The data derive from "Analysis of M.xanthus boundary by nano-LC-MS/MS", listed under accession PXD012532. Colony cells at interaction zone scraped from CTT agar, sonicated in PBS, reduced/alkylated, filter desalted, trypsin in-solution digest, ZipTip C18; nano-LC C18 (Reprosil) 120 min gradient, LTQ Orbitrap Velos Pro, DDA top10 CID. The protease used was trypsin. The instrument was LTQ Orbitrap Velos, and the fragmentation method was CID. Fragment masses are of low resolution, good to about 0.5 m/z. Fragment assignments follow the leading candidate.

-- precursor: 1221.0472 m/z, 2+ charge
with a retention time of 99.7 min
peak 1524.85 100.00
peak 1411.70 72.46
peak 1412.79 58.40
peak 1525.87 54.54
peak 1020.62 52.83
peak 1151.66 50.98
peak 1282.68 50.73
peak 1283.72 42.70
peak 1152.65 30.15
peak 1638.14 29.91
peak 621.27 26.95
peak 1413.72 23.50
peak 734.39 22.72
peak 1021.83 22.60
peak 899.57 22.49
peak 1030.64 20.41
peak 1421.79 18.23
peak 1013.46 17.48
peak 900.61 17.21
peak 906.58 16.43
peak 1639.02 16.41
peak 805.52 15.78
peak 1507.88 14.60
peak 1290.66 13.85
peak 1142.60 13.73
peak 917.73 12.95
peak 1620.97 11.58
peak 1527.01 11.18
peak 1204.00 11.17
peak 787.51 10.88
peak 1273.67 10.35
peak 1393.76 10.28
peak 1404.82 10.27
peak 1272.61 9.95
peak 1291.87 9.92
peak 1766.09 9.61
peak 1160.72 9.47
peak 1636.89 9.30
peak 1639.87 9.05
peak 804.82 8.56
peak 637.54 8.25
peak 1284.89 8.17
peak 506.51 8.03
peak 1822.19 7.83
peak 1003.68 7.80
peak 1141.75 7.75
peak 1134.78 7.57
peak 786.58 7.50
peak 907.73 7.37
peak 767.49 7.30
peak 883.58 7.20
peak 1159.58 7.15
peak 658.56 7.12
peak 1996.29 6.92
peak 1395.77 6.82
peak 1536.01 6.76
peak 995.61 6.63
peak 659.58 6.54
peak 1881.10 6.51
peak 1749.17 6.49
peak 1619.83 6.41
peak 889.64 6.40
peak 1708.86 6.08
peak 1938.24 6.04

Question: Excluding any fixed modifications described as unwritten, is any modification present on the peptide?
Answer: No reportable modification.

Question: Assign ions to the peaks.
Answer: y(4) at 506.51; y(5) +D at 621.27; y(6) +L at 734.39; y(7) +A at 805.52; y(8) +T at 906.58; y(9) +N at 1020.62; y(10) +M at 1151.66; y(11) +M at 1282.68; y(12) +E at 1411.70; y(13) +I at 1524.85; y(15) +QI at 1766.09; y(15)++ at 883.58; y(16) +D at 1881.10; b(9) at 1030.64; b(10) +E at 1159.58; b(11) +M at 1290.66; b(12) +M at 1421.79; b(14) +NT at 1636.89; y(9)-NH3 at 1003.68; y(14)-NH3 at 1620.97; b(6)-H2O at 658.56; b(7)-H2O at 786.58; b(8)-H2O at 899.57; b(9)-NH3 at 1013.46; b(10)-H2O at 1141.75; b(10)-NH3 at 1142.60; b(11)-H2O at 1272.61; b(11)-NH3 at 1273.67; y(7)-H2O or b(7)-NH3 at 787.51; y(12)-H2O or a(12) at 1393.76; y(13)-NH3 or a(13) at 1507.88; y(8) M+1 at 907.73; y(10) M+1 at 1152.65; y(11) M+1 at 1283.72; y(12) M+1 at 1412.79; y(13) M+1 at 1525.87

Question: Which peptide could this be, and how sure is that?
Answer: MNSIDDQIIEMMNTALDETEK [almost certain]